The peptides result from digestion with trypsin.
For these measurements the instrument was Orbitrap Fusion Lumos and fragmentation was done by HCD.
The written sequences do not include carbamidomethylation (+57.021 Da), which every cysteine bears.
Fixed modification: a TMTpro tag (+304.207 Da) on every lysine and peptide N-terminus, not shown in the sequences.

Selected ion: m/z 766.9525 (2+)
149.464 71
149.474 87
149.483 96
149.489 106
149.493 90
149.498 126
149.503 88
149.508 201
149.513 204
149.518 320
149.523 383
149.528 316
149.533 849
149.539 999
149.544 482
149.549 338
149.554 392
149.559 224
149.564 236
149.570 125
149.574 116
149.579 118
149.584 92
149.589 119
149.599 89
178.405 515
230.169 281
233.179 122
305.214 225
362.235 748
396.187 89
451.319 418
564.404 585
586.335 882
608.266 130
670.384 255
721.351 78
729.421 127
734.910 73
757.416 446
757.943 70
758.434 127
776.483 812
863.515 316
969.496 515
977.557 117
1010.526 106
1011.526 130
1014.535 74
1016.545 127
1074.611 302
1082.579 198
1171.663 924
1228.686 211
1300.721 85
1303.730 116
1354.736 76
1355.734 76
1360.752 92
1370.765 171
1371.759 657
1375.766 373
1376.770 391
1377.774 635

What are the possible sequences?
1. GPPNSPDLK: confident

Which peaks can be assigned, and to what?
cleaved tag at 305.214 | b1 at 362.235 | internal PPNS at 396.187 | y1 at 451.319 | y2 at 564.404 | y8 2+ at 586.335 | internal PPNSPD at 608.266 | b4 at 670.384 | a5 at 729.421 | b5 at 757.416 | precursor-H2O 2+ at 757.943 | precursor-NH3 2+ at 758.434 | y4 at 776.483 | y5 at 863.515 | b7 at 969.496 | y6 at 977.557 | y7 at 1074.611 | b8 at 1082.579 | y8 at 1171.663

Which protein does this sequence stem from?
Rho guanine nucleotide exchange factor 18 (ARHGEF18, Q6ZSZ5), residues 944 to 952.

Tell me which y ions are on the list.
y1, y2, y4, y5, y6, y7 and y8.

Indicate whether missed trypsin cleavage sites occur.
None.

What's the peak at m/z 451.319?
m/z: 451.319 | Ion: y1 | Description: the last residue (K), charge 1+